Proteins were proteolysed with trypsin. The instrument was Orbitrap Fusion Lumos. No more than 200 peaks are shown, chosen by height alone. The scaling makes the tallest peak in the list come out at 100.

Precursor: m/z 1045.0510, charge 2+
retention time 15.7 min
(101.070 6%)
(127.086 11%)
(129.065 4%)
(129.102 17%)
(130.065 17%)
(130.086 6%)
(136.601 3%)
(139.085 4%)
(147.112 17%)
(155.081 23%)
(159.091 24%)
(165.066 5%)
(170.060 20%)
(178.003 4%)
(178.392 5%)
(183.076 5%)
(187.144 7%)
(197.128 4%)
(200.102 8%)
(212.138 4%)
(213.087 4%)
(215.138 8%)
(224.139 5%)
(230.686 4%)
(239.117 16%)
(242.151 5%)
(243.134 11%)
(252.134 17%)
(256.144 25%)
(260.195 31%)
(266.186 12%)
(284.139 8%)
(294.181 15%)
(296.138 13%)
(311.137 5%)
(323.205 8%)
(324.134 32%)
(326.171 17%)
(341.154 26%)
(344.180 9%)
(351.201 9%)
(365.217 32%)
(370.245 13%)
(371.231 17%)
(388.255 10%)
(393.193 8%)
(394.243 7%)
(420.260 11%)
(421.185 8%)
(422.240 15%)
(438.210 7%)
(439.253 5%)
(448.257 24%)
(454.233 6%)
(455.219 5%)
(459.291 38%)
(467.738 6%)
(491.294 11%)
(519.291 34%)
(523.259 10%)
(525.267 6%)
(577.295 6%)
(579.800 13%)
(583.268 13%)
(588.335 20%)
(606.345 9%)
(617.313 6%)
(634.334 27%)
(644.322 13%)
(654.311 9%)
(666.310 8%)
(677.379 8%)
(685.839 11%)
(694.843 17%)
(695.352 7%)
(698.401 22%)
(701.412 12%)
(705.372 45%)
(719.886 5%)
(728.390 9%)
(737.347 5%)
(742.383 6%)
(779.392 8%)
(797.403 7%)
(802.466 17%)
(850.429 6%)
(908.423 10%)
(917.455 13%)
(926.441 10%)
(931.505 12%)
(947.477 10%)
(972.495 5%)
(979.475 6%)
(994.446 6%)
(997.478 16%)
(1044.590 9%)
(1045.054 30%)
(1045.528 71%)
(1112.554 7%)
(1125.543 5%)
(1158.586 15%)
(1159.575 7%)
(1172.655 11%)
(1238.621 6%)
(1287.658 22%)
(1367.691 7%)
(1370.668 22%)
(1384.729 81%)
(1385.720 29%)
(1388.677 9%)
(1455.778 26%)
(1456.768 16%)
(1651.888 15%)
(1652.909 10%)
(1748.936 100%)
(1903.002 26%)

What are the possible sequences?
  WPGPPVAPDQLETLEAQLK | 0.99

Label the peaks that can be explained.
Q immonium = 101.070; int. PG-CO = 127.086; y1-H2O = 129.102; y1-NH3 = 130.086; y1 = 147.112; int. PG = 155.081; W immonium = 159.091; int. TL-CO = 187.144; int. PV = 197.128; int. AQ = 200.102; int. PD = 213.087; int. TL = 215.138; int. QL = 242.151; int. LE = 243.134; int. PGP = 252.134; a2 = 256.144; y2 = 260.195; b2 = 284.139; int. PPV = 294.181; int. LET-H2O = 326.171; b3 = 341.154; int. LET = 344.180; int. GPPV = 351.201; int. PPVA = 365.217; y3-H2O = 370.245; y3-NH3 = 371.231; y3 = 388.255; b4 = 438.210; int. PGPPV = 448.257; y4 = 459.291; int. PGPPVA = 519.291; int. PPVAPD = 577.295; int. PDQLE = 583.268; y5 = 588.335; b6 = 634.334; a7 = 677.379; y6 = 701.412; b7 = 705.372; y13-NH3++ = 719.886; y13++ = 728.390; y7 = 802.466; b9 = 917.455; y8 = 931.505; precursor++ = 1045.054; b11 = 1158.586; y10 = 1172.655; y12-NH3 = 1367.691; b13-H2O = 1370.668; y12 = 1384.729; b13 = 1388.677; y13 = 1455.778; y15 = 1651.888; y16 = 1748.936; y18 = 1903.002

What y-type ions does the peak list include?
y1, y2, y3, y4, y5, y6, y7, y8, y10, y12, y13, y15, y16 and y18.

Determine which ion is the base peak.
m/z 1748.936 is identified as y16, representing the last 16 residues (PPVAPDQLETLEAQLK), charge 1+.

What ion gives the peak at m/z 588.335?
The peak at m/z 588.335 is y5: the last 5 residues (EAQLK), charge 1+.

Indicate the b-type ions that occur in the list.
b2, b3, b4, b6, b7, b9, b11 and b13.